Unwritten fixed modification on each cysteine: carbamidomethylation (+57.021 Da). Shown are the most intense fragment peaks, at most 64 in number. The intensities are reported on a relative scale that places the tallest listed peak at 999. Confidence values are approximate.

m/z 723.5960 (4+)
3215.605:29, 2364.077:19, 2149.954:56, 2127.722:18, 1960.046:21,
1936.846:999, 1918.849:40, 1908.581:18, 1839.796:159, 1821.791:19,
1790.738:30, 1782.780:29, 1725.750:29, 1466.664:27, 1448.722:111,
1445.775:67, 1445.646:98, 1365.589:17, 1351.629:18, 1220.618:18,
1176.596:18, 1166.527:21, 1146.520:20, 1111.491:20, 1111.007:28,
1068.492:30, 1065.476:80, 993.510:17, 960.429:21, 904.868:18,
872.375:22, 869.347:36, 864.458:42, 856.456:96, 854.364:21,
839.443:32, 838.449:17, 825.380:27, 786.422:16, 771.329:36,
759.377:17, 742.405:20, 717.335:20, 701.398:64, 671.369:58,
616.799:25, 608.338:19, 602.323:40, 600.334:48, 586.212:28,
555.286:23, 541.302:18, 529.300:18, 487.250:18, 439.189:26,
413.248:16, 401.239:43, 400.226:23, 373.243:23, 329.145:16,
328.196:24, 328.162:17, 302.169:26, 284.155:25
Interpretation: TSIVQAAAGGVPGGGSN[+0.9840]N[+0.9840]GKTPVCHQCHK
Conf.: 90%
Formula: C118H191N39O42S2 | Theoretical neutral mass: 2890.3450 Da | Explained intensity: 65% | Backbone bonds with an ion: 16 of 28 | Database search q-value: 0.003 | Organism: Homo sapiens | Residues the ladder does not order: T1-I3, G15-N17, G19-K20, P22-V23, C24-K29
Ion assignments: 869.347 y6, 1065.476 y8, 1166.527 y9, 1351.629 y11, 1466.664 y12, 1725.750 y15, 1782.780 y16, 1839.796 y17, 1936.846 y18, 2149.954 y21, 717.335 y21+++, 1111.007 y22++, 1146.520 y23++, 302.169 b3, 401.239 b4, 529.300 b5, 600.334 b6, 671.369 b7, 742.405 b8, 856.456 b10, 854.364 y15-H2O++, 1821.791 y17-H2O, 1918.849 y18-H2O, 284.155 b3-H2O, 838.449 b10-H2O, 839.443 b10-NH3, 373.243 a4

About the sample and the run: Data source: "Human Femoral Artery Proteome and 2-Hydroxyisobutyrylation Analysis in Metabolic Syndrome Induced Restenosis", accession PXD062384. This sample is of Homo sapiens origin. The digest was prepared with trypsin. Acquisition instrument: timsTOF Pro. These are deconvoluted peaks, so an ion of higher charge, the precursor included, can appear at its 1+ m/z.